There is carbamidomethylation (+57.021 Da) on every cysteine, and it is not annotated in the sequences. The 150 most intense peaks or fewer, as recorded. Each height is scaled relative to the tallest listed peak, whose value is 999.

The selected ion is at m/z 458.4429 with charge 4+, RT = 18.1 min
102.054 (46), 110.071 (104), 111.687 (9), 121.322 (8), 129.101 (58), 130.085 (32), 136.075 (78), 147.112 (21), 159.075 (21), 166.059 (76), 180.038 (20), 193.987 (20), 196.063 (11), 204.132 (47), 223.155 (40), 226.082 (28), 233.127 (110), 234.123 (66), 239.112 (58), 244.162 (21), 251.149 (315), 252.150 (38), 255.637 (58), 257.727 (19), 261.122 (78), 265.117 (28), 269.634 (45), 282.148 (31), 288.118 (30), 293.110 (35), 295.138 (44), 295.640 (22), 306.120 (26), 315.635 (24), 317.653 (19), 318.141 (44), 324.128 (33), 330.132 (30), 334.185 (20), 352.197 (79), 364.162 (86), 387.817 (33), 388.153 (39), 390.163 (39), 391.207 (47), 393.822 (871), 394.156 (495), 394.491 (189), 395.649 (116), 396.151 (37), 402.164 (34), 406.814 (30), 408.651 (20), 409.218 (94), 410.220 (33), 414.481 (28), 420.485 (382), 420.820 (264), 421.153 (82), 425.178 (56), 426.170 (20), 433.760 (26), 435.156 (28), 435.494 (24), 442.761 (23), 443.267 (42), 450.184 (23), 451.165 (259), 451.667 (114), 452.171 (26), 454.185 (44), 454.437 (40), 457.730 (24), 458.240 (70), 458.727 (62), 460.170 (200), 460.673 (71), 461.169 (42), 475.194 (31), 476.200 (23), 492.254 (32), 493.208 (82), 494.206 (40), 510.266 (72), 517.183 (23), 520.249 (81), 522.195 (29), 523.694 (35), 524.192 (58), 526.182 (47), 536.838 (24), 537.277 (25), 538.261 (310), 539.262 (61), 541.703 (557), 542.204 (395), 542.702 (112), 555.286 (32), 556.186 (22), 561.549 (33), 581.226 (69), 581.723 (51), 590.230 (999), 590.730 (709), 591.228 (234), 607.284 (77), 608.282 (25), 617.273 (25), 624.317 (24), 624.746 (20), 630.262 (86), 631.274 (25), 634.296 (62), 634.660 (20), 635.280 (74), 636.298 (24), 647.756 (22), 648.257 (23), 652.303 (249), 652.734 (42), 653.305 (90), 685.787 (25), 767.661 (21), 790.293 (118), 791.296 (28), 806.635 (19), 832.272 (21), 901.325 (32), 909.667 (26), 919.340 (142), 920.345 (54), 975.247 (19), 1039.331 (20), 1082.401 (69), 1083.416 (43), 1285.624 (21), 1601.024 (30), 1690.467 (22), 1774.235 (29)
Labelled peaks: 147.112: y1, 204.132: y2, 364.162: y3, 493.208: y4, 630.262: y5, 315.635: y5++, 790.293: y6, 395.649: y6++, 919.340: y7, 460.170: y7++, 1082.401: y8, 541.703: y8++, 590.230: y9++, 393.822: y9+++, 251.149: b2, 352.197: b3, 409.218: b4, 538.261: b5, 269.634: b5++, 652.303: b6, 129.101: y1-H2O, 130.085: y1-NH3, 475.194: y4-H2O, 901.325: y7-H2O, 451.165: y7-H2O++, 581.226: y9-H2O++, 334.185: b3-H2O, 391.207: b4-H2O, 520.249: b5-H2O, 634.296: b6-H2O, 635.280: b6-NH3, 317.653: b6-H2O++, 318.141: b6-NH3++, 223.155: a2, 510.266: a5, 454.185: parent-NH3++++, 159.075: int. TG, 233.127: int. PY-CO, 239.112: int. HT, 261.122: int. PY, 265.117: int. YE-CO, 288.118: int. TGE, 293.110: int. YE, 390.163: int. PYE, 425.178: int. HTGE, 102.054: E immonium, 110.071: H immonium, 136.075: Y immonium, 252.150: b2 iso1, 394.156: y9+++ iso1, 394.491: y9+++ iso2, 396.151: y6++ iso1, 410.220: b4 iso1, 451.667: y7-H2O++ iso1, 452.171: y7-H2O++ iso2, 454.437: parent-NH3++++ iso1, 460.673: y7++ iso1, 539.262: b5 iso1, 542.204: y8++ iso1, 542.702: y8++ iso2, 581.723: y9-H2O++ iso1, 590.730: y9++ iso1, 591.228: y9++ iso2, 653.305: b6 iso1, 791.296: y6 iso1, 920.345: y7 iso1
Top hit: IHTGENPYECHECGK, confident
Mods: only the fixed ones | Chemical formula: C75H111N23O27S2 | Calculated mass: 1829.7461 Da | Mass error: -2.0 ppm | Cleavages seen: 13 of 14 | Neutral mass: 1829.742 Da

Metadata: Sample conditions: run type: standard. Method used for fragmentation: HCD. These are synthetic peptides, not a digest.